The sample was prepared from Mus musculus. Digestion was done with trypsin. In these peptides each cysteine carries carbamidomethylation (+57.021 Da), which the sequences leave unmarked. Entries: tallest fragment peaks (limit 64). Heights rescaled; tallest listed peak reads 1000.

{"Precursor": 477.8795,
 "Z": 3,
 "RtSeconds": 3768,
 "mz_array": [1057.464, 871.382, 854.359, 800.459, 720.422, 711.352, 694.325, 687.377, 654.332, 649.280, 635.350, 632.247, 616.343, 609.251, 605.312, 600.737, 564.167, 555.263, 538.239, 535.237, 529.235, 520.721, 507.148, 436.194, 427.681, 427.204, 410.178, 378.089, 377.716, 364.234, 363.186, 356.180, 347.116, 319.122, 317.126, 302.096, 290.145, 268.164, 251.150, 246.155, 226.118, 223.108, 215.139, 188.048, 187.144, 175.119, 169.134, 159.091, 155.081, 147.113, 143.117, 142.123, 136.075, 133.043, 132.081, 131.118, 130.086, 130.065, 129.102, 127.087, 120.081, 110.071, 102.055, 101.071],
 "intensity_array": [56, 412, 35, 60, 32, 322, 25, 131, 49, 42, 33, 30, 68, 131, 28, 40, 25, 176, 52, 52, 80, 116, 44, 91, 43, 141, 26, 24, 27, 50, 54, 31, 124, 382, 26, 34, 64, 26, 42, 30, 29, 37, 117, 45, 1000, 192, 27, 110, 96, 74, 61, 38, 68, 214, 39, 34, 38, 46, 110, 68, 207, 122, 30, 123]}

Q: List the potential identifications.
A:
#1 TLCWCGVQHDR 99%

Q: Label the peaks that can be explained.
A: 187.14 -> a2, 871.38 -> y7, 319.12 -> CW-28 internal, 711.35 -> y6, 133.04 -> imm(C(cam)), 175.12 -> y1, 555.26 -> y4, 427.20 -> y3, 609.25 -> y9(2+), 347.12 -> CW internal, 101.07 -> imm(Q), 110.07 -> imm(H), 215.14 -> b2, 520.72 -> y8-17(2+), 159.09 -> imm(W), 436.19 -> y7(2+), 529.24 -> y8(2+), 290.15 -> y2, 1057.46 -> y8, 538.24 -> y4-17, 654.33 -> y5, 507.15 -> CWC internal, 427.68 -> y7-17(2+), 600.74 -> y9-17(2+), 854.36 -> y7-17, 356.18 -> y6(2+), 317.13 -> CGV internal, 410.18 -> y3-17, 694.33 -> y6-17, 564.17 -> CWCG internal

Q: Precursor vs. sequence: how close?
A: The m/z should be 477.8801 in theory, so the error is -1.2 ppm.

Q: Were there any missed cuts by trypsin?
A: Zero.